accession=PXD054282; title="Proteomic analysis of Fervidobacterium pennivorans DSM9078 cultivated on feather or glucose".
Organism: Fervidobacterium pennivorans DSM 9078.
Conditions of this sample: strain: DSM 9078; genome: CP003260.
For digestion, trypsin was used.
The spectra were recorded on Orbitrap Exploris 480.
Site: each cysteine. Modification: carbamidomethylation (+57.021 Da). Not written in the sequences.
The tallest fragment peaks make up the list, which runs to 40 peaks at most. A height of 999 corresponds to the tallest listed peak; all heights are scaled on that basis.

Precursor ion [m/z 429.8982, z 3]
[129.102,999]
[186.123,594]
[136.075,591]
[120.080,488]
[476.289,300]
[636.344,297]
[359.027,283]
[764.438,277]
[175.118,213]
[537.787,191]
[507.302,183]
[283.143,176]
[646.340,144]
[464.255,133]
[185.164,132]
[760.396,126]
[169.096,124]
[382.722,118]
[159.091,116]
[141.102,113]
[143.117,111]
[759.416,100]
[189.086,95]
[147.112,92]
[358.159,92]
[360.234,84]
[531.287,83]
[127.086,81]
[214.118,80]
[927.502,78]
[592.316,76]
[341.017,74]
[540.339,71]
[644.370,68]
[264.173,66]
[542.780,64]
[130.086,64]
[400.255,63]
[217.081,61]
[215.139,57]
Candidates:
  NVFYKEFGKR (confidence 0.99)
Mods: none
Chemical formula: C61H90N16O15
Calculated mass: 1286.6772 Da
Error: -3.4 ppm
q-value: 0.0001
Protein match: ABC-type multidrug transport system, ATPase and permease component (Ferpe_1073, H9UCD6)
Location: 214-223
Neutral mass: 1286.673 Da
Fragment matches:
175.12 → y1
360.23 → y3
507.30 → y4
636.34 → y5
764.44 → y6
382.72 → y6^2
927.50 → y7
464.26 → y7^2
537.79 → y8^2
214.12 → b2
186.12 → a2
120.08 → F immonium
136.08 → Y immonium